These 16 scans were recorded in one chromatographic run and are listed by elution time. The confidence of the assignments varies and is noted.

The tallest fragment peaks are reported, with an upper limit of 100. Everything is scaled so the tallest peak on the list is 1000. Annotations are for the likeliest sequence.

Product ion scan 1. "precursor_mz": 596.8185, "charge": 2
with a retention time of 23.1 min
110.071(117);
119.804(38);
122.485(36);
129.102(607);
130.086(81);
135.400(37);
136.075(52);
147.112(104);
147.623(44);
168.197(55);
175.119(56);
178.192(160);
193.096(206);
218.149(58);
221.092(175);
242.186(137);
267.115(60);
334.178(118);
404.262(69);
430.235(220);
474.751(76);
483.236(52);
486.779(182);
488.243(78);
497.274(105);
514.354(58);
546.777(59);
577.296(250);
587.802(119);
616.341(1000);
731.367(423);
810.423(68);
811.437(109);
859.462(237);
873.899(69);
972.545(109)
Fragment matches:
147.112: y1
404.262: y3
616.341: y5
731.367: y6
859.462: y7
430.235: y7(2+)
972.545: y8
486.779: y8(2+)
221.092: b2
334.178: b3
577.296: b5
129.102: y1-18
130.086: y1-17
193.096: a2
242.186: internal-LK
136.075: Imm-Y
Candidate peptides: {"GYLKDPDRTK": 0.99}
Intensity explained: 73%
From protein: Long-chain-fatty-acid--CoA ligase 6 (ACSL6, Q9UKU0)
Protein positions: 518-527
Species: Homo sapiens

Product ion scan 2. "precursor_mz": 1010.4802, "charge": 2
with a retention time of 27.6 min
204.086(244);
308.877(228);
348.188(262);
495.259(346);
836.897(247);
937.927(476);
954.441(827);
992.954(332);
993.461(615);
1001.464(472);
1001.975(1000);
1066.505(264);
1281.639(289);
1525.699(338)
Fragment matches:
348.188: y3
495.259: y4
1066.505: y9
954.441: b8
1281.639: b11
1525.699: b13
836.897: b14(2+)
1001.464: p-18(2+)
1001.975: p-17(2+)
Candidate peptides: {"HRTEALMDAQKEDFNSK": 0.90}
Intensity explained: 68%
From protein: Laminin subunit beta-2 (LAMB2, P55268)
Protein positions: 1366-1382
Species: Homo sapiens

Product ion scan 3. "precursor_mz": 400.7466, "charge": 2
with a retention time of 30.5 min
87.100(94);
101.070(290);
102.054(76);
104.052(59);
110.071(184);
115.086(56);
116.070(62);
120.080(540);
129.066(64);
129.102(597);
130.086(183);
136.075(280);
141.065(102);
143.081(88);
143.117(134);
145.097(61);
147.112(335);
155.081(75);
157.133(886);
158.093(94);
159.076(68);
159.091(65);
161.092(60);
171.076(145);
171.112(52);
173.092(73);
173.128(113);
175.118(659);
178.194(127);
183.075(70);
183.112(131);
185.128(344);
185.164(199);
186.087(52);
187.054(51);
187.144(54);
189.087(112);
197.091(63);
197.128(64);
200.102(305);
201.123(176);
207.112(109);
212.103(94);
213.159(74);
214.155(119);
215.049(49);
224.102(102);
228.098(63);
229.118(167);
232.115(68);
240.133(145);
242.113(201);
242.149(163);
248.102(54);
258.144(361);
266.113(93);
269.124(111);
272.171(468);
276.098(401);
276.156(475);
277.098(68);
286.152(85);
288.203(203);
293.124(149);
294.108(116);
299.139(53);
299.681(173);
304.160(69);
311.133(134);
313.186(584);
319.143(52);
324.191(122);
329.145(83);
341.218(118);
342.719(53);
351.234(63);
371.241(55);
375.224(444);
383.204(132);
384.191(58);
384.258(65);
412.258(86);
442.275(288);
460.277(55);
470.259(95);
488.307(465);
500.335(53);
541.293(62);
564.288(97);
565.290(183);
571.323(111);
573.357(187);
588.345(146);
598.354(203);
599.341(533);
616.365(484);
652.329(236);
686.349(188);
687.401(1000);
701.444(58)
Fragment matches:
147.112: y1
276.156: y2
375.224: y3
488.307: y4
616.365: y5
687.401: y6
185.128: b2
313.186: b3
129.102: y1-18
130.086: y1-17
258.144: y2-18
598.354: y5-18
599.341: y5-17
299.681: y5-18(2+)
157.133: a2
341.218: internal-QLV
412.258: internal-AQLV
470.259: internal-QLVE
101.070: Imm-Q
102.054: Imm-E
Candidate peptides: {"LAQLVEK": 0.99}
Intensity explained: 43%

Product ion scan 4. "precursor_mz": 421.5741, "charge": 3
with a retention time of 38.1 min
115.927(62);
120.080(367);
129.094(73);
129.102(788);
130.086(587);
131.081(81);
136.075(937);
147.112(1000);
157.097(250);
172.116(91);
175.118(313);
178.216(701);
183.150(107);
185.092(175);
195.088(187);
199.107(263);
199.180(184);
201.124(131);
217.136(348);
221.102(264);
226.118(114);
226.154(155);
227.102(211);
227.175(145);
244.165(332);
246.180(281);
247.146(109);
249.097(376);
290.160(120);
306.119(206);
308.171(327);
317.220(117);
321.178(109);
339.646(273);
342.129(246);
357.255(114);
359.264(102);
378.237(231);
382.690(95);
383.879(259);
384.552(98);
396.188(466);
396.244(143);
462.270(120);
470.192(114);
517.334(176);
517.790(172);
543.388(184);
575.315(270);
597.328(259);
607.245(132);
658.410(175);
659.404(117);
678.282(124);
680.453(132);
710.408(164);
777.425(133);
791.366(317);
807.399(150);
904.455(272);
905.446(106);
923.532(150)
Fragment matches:
147.112: y1
246.180: y2
359.264: y3
543.388: y5
680.453: y6
923.532: y8
462.270: y8(2+)
575.315: y10(2+)
383.879: y10(3+)
791.366: b7
396.188: b7(2+)
904.455: b8
129.102: y1-18
130.086: y1-17
396.244: y7-17(2+)
517.790: y9-18(2+)
183.150: a2
342.129: internal-PED
607.245: internal-PEDQH
678.282: internal-PEDQHA
Candidate peptides: {"IPEDQHALLVK": 0.99}
Intensity explained: 40%
From protein: E3 UFM1-protein ligase 1 (UFL1, O94874)
Protein positions: 720-730
Species: Homo sapiens

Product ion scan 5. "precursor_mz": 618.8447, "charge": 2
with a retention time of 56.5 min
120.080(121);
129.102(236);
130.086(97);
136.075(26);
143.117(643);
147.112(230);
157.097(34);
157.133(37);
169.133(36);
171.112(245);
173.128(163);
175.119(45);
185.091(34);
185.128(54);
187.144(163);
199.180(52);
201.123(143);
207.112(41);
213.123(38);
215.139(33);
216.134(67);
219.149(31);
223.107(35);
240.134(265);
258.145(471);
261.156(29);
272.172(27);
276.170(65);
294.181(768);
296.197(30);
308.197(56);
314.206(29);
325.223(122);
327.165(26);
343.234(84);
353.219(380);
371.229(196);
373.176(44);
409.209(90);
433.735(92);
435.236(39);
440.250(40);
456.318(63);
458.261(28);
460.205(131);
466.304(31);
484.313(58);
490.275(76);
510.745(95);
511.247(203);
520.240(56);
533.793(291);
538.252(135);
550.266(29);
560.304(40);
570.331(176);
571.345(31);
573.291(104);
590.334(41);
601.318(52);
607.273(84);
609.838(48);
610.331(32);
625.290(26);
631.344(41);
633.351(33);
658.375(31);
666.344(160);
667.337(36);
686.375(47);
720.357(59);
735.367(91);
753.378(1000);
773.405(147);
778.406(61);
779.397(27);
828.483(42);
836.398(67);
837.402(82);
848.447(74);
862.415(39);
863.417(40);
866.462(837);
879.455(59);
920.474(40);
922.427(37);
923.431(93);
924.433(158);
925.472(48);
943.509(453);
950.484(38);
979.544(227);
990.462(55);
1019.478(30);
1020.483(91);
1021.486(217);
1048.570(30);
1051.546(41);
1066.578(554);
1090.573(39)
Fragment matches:
147.112: y1
294.181: y2
409.209: y3
538.252: y4
666.344: y5
753.378: y6
866.462: y7
433.735: y7(2+)
979.544: y8
490.275: y8(2+)
1066.578: y9
533.793: y9(2+)
590.334: y10(2+)
171.112: b2
258.145: b3
371.229: b4
484.313: b5
571.345: b6
828.483: b8
943.509: b9
1090.573: b10
129.102: y1-18
130.086: y1-17
276.170: y2-18
520.240: y4-18
735.367: y6-18
848.447: y7-18
1048.570: y9-18
240.134: b3-18
353.219: b4-18
466.304: b5-18
143.117: a2
343.234: a4
456.318: a5
609.838: p-18(2+)
610.331: p-17(2+)
173.128: internal-LS-28
201.123: internal-LS
216.134: internal-SK
296.197: internal-LSL-18
314.206: internal-LSL
460.205: internal-SKED
120.080: Imm-F
Candidate peptides: {"GLSLISKEDFK": 0.99}
Intensity explained: 72%
From protein: Zinc transporter ZIP12 (SLC39A12, Q504Y0)
Protein positions: 324-334
Species: Homo sapiens
Looks chimeric with: LATATFAGIENK [z=2] - b2 185.128, y2 261.156, b5 458.261, y5 560.304, y6 631.344, y7 778.406, y8 879.455, y10 1051.546

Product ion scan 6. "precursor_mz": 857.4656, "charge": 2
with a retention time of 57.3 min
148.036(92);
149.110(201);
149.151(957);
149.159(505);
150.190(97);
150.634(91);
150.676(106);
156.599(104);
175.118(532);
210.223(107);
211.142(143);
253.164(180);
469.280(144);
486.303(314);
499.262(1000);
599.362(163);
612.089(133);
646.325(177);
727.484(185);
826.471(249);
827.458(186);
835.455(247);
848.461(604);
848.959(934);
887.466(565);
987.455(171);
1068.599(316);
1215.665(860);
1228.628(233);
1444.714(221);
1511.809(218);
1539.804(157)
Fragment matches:
175.118: y1
486.303: y4
727.484: y6
1068.599: y9
1215.665: y10
499.262: b4
646.325: b5
987.455: b8
1228.628: b10
1539.804: b13
469.280: y4-17
253.164: b2-17
1511.809: a13
848.461: p-18(2+)
848.959: p-17(2+)
211.142: internal-IP
Candidate peptides: {"LRNDFPDEKIPTLR": 0.90}
Intensity explained: 61%
From protein: Glycerophosphodiester phosphodiesterase 1 (GDE1, Q9NZC3)
Protein positions: 145-158
Species: Homo sapiens

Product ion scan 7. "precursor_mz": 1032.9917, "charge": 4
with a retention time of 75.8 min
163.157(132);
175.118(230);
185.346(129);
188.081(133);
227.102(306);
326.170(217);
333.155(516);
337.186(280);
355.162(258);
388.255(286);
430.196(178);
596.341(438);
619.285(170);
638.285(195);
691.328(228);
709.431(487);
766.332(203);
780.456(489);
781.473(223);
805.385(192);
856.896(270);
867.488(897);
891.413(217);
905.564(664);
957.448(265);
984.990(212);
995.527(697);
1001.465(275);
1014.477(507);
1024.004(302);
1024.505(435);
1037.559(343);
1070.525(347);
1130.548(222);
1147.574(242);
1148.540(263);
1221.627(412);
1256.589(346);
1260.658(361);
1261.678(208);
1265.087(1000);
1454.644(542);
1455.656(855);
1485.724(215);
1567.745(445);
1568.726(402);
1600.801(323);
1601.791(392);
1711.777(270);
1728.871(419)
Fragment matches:
388.255: y4
1037.559: y9
1567.745: y14
1711.777: y16
957.448: y18(2+)
1265.087: y25(2+)
1454.644: y28(2+)
596.341: b6
709.431: b7
780.456: b8
867.488: b9
1221.627: b12
1600.801: b15
1147.574: y10-18
1256.589: y25-17(2+)
326.170: internal-PEV
355.162: internal-PEQ
1601.791: b15 13C
Candidate peptides: {"KAAPEVLASPEQYTDPSSSAVSTTGSGDTEQTYTFHGALK": 0.90}
Intensity explained: 43%
From protein: Transmembrane protein 72 (TMEM72, A0PK05)
Protein positions: 137-176
Species: Homo sapiens

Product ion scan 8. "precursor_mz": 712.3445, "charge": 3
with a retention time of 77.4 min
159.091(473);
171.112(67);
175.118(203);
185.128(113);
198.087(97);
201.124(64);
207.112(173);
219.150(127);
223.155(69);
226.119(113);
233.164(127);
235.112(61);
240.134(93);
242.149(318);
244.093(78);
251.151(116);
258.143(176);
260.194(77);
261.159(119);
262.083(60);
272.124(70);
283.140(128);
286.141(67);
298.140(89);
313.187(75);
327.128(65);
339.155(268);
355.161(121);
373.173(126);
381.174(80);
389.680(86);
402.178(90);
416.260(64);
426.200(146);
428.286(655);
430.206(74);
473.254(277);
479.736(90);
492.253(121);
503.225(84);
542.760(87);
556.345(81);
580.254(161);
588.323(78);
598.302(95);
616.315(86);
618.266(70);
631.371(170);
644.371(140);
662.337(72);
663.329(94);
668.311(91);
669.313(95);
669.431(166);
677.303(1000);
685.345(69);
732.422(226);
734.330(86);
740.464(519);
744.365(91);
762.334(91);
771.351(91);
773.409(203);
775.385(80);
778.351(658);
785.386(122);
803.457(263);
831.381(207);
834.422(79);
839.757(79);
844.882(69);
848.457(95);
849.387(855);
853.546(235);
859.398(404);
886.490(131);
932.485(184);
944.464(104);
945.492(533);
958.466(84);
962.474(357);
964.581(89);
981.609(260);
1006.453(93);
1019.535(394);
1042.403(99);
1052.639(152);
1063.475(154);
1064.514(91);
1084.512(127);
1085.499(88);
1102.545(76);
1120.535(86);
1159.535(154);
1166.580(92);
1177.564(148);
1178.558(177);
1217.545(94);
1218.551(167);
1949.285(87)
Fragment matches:
175.118: y1
580.254: y5
677.303: y6
339.155: y6(2+)
778.351: y7
389.680: y7(2+)
849.387: y8
962.474: y9
1120.535: y11
1177.564: y12
242.149: b2
402.178: b3
503.225: b4
616.315: b5
744.365: b6
859.398: b7
958.466: b8
831.381: y8-18
944.464: y9-18
598.302: b5-18
1084.512: b10-18
1085.499: b10-17
1178.558: y12 13C
Candidate peptides: {"IQC[Carbamidomethyl]TLQDVGSALATPC[Carbamidomethyl]SSAR": 0.99}
Intensity explained: 35%
From protein: Corrinoid adenosyltransferase MMAB (MMAB, Q96EY8)
Protein positions: 117-136
Species: Homo sapiens
Looks chimeric with: GDVTAQIALQPALK [z=2] - y2 260.194, b3 272.124, b4 373.173, y4 428.286, y5 556.345, y6 669.431, y7 740.464, y8 853.546, y9 981.609, y10 1052.639

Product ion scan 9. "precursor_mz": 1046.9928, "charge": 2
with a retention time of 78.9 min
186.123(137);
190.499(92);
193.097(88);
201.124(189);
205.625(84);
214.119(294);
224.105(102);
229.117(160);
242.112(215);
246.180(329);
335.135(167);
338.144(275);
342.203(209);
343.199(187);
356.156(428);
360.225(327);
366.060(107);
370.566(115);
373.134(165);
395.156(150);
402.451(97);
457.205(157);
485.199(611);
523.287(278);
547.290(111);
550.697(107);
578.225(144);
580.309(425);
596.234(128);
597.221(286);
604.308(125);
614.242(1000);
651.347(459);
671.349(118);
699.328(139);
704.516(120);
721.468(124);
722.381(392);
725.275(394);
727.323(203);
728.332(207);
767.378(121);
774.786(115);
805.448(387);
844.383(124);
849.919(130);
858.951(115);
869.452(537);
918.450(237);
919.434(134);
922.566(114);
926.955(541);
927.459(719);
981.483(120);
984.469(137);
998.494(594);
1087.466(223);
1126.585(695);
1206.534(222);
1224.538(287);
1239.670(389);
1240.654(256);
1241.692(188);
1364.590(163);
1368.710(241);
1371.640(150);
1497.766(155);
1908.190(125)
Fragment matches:
246.180: y2
360.225: y3
523.287: y4
580.309: y5
651.347: y6
722.381: y7
869.452: y8
998.494: y9
1126.585: y10
1239.670: y11
1368.710: y12
1497.766: y13
849.919: y15(2+)
926.955: y17(2+)
395.156: b4
596.234: b6
725.275: b7
1224.538: b11
343.199: y3-17
918.450: y17-17(2+)
578.225: b6-18
1206.534: b11-18
186.123: internal-NV-28
214.119: internal-NV
224.105: internal-PGS-18
242.112: internal-PGS
335.135: internal-GYN
356.156: internal-PGSN
373.134: internal-NEE
485.199: internal-PGSNE
614.242: internal-PGSNEE
927.459: y17(2+) 13C
Candidate peptides: {"[Gln->pyro-Glu]-QEPGSNEEIKEFAAGYNVK": 0.99}
Intensity explained: 66%
From protein: Phospholipid hydroperoxide glutathione peroxidase GPX4 (GPX4, P36969)
Protein positions: 108-126
Species: Homo sapiens

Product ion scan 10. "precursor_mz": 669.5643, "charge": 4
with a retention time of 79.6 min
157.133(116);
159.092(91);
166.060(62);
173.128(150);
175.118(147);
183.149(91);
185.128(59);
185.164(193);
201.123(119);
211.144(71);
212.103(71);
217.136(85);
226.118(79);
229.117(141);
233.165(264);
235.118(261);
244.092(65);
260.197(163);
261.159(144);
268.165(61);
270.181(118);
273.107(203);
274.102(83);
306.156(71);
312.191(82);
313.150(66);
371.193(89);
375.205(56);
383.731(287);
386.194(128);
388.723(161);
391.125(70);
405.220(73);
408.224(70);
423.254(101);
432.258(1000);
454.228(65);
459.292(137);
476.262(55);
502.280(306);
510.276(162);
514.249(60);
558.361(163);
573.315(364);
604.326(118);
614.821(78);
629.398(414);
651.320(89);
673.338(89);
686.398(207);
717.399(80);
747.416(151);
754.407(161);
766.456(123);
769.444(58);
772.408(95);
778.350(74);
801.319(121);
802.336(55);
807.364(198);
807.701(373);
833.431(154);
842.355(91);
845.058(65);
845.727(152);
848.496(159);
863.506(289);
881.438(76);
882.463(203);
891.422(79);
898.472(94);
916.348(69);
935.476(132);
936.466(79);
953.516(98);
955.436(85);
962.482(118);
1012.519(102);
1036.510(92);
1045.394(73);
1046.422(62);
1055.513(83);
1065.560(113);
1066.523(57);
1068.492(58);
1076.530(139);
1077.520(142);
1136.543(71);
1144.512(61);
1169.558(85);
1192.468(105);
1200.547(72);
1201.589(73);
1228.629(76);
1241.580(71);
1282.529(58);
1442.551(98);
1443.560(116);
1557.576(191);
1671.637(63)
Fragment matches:
260.197: y2
459.292: y5
558.361: y6
629.398: y7
766.456: y8
383.731: y8(2+)
863.506: y9
432.258: y9(2+)
1065.560: y11
1228.629: y12
614.821: y12(2+)
807.364: y22(3+)
845.058: y23(3+)
371.193: b4
1144.512: b21(2+)
1282.529: b12-18
306.156: internal-PHA
476.262: internal-PHAVA
807.701: y22(3+) 13C
Candidate peptides: {"AALDC[Carbamidomethyl]STSHLDEFYSDPHAVAGALK": 0.99}
Intensity explained: 30%
From protein: Rho GTPase-activating protein 17 (ARHGAP17, Q68EM7)
Protein positions: 301-325
Species: Homo sapiens

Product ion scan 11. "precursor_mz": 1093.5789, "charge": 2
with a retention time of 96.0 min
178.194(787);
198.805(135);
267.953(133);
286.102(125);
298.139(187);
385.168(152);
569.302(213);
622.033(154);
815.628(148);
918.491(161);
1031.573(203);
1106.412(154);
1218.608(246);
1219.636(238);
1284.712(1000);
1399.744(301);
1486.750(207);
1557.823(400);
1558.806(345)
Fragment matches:
918.491: y8
1031.573: y9
1284.712: y12
1399.744: y13
1557.823: y15
Candidate peptides: {"LLSDTVASDPGVLQEQLATTK": 0.90}
Intensity explained: 39%
From protein: Microtubule-actin cross-linking factor 1, isoforms 1/2/3/4/5 (MACF1, Q9UPN3)
Protein positions: 4025-4045
Species: Homo sapiens

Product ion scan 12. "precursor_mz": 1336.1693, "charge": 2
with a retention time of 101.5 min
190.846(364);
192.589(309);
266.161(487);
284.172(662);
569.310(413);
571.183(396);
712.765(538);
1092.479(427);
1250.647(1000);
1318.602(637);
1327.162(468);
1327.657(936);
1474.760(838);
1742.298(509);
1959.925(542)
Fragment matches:
284.172: y2
569.310: y4
1250.647: y11
1474.760: y13
1959.925: y17
266.161: y2-18
1327.162: p-18(2+)
1327.657: p-17(2+)
Candidate peptides: {"EQEVLIDEQLHSPEGLAVDWVHK": 0.60, "another sequence or form": 0.40}

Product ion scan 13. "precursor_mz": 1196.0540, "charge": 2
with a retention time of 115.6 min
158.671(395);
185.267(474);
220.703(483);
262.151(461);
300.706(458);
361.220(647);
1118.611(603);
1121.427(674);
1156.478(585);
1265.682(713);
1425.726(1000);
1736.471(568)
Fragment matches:
262.151: y2
361.220: y3
1118.611: y11
1265.682: y12
1425.726: y13
Candidate peptides: {"NWDTGTYQC[Carbamidomethyl]FATNSLGTIVSR": 0.90}
Intensity explained: 48%
From protein: Contactin-3 (CNTN3, Q9P232)
Protein positions: 92-112
Species: Homo sapiens

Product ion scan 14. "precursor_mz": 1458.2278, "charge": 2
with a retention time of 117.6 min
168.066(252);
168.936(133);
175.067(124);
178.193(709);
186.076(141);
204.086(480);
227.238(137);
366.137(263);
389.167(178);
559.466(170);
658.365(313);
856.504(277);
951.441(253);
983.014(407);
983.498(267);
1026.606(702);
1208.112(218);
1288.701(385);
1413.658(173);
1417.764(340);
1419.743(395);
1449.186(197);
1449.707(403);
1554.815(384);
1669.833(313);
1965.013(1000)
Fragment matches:
658.365: y8
856.504: y10
1026.606: y12
1288.701: y14
1554.815: y16
1669.833: y17
1965.013: y20
983.014: y20(2+)
389.167: b4
951.441: b9
1449.707: p-17(2+)
Candidate peptides: {"VSDSISAQYPVVDHEFDAVVVGAGGAGLR": 0.90}
Intensity explained: 54%
From protein: Succinate dehydrogenase [ubiquinone] flavoprotein subunit, mitochondrial (SDHA, P31040)
Protein positions: 47-75
Species: Homo sapiens

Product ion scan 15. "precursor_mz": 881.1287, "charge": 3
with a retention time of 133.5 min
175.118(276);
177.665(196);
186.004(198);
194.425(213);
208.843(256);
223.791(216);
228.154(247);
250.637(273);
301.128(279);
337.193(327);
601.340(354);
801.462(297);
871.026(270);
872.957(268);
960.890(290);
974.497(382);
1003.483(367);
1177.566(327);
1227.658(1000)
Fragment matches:
175.118: y1
601.340: y5
974.497: y8
1227.658: y11
1003.483: b9
Candidate peptides: {"YIDQQIQGGLIGGAPGVEMLGQLQR": 0.60, "another sequence or form": 0.40}

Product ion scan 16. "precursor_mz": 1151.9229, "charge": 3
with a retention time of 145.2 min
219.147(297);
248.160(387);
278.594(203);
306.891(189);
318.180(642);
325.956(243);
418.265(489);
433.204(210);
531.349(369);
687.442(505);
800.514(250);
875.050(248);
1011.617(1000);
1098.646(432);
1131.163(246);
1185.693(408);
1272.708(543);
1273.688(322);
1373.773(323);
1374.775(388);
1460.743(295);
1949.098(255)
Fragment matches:
248.160: y2
418.265: y4
531.349: y5
687.442: y7
800.514: y8
1011.617: y10
1098.646: y11
1185.693: y12
1272.708: y13
1373.773: y14
318.180: b3
1460.743: b14
433.204: internal-FVEG
1374.775: y14 13C
Candidate peptides: {"GIFVEGLSC[Carbamidomethyl]VLDGIFGTGNGSTSSSPNIGVLGITK": 0.90}
Intensity explained: 76%
From protein: Solute carrier family 23 member 2 (SLC23A2, Q9UGH3)
Protein positions: 418-452
Species: Homo sapiens

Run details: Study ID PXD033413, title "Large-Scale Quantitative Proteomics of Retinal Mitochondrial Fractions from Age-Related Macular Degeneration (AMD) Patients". The sample under study is from Homo sapiens. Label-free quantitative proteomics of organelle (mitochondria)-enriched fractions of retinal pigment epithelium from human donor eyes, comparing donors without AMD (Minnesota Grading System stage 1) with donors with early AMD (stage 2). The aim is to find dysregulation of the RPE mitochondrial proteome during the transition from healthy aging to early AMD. Digestion of the proteins employed trypsin. What were the spectra measured on? Orbitrap Fusion Lumos.